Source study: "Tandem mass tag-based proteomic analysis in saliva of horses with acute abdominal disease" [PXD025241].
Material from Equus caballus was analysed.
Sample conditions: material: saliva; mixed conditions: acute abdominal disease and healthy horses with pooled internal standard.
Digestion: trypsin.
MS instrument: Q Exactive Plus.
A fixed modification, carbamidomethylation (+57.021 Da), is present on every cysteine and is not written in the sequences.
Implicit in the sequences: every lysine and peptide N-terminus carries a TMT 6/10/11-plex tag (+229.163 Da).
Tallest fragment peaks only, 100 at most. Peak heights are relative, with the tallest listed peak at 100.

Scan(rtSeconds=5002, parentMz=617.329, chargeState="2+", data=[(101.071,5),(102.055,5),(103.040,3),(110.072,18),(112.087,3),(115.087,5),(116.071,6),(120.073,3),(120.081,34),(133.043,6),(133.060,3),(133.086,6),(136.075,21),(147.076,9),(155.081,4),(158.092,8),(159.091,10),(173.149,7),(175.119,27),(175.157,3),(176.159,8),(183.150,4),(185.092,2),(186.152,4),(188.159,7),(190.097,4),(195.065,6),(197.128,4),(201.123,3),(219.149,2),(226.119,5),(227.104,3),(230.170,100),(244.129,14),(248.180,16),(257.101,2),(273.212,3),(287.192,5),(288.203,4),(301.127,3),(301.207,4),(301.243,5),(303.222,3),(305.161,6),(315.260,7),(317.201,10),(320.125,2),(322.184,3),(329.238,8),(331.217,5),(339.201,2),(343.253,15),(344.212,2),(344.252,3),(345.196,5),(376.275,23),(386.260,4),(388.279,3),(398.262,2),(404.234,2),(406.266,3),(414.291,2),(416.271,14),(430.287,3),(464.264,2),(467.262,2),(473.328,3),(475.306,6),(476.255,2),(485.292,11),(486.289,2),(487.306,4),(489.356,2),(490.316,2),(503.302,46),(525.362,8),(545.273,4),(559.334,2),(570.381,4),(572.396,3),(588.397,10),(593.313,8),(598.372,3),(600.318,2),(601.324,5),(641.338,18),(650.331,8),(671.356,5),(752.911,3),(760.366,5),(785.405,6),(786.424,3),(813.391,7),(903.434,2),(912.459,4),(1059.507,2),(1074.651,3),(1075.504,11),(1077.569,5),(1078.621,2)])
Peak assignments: 175.119 y1, 322.184 y2, 641.338 y5, 903.434 y7, 331.217 b1, 593.313 b3, 650.331 b4, 813.391 b5, 912.459 b6, 158.092 y1-NH3, 305.161 y2-NH3, 404.234 y3-NH3, 303.222 a1, 320.125 int FDG, 112.087 imm. R-NH3, 120.081 imm. F, 136.075 imm. Y, 230.170 intact tag
Rank 1: TFDGYVFR (near certain, 99%)
Modifications: only the fixed ones; Calculated mass: 1232.6393 Da; Bonds covered: 6 of 7; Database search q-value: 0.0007; Protein's organism: Equus caballus; Precursor neutral mass: 1232.643 Da